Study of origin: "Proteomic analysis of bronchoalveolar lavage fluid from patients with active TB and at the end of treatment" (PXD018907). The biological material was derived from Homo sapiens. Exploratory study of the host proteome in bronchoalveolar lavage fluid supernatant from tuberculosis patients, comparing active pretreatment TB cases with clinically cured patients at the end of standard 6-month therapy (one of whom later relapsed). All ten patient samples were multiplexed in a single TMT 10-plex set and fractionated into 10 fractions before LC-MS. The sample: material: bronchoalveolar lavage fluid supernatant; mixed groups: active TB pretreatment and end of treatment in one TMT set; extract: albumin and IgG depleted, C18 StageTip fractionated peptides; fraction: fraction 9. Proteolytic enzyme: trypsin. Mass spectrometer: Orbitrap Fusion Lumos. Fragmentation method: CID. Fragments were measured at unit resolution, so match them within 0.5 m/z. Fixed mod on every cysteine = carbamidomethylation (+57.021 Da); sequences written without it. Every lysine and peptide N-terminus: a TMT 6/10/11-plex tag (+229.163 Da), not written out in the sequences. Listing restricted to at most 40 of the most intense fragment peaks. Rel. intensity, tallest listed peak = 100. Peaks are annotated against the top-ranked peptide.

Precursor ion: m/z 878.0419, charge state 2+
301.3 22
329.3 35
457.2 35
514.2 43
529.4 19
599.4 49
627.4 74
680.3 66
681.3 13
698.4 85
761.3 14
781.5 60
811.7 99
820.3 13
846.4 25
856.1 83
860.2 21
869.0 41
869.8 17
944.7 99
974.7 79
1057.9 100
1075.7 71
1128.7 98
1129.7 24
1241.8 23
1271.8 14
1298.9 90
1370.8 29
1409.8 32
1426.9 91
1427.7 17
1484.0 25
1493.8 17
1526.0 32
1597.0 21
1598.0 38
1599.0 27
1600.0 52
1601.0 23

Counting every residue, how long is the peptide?
Residue count: 14.

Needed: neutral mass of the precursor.
Taking the proton mass 1.00728 off the m/z and then multiplying by 2 gives 1754.069 Da.

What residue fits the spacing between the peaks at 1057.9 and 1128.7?
A gap of 70.8 fits alanine (A), residue mass 71.0.

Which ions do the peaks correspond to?
781.5 y_7; 944.7 y_8 +Y; 1057.9 y_9 +L; 529.4 y_9^2; 1128.7 y_10 +A; 1241.8 y_11 +L; 1298.9 y_12 +G; 1426.9 y_13 +Q; 329.3 b_1 +V; 457.2 b_2 +Q; 514.2 b_3 +G; 627.4 b_4 +L; 698.4 b_5 +A; 811.7 b_6 +L; 974.7 b_7 +Y; 1075.7 b_8 +T; 1271.8 b_10 +PV; 1370.8 b_11 +V; 1484.0 b_12 +L; 301.3 a_1; 680.3 y_6 or b_5-H2O; 869.0 prec-H2O^2; 1129.7 y_10 iso1; 1427.7 y_13 iso1

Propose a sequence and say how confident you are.
VQGLALYTPVVLPR - firm, 99%

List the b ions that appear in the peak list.
b1, b2, b3, b4, b5, b6, b7, b8, b10, b11 and b12.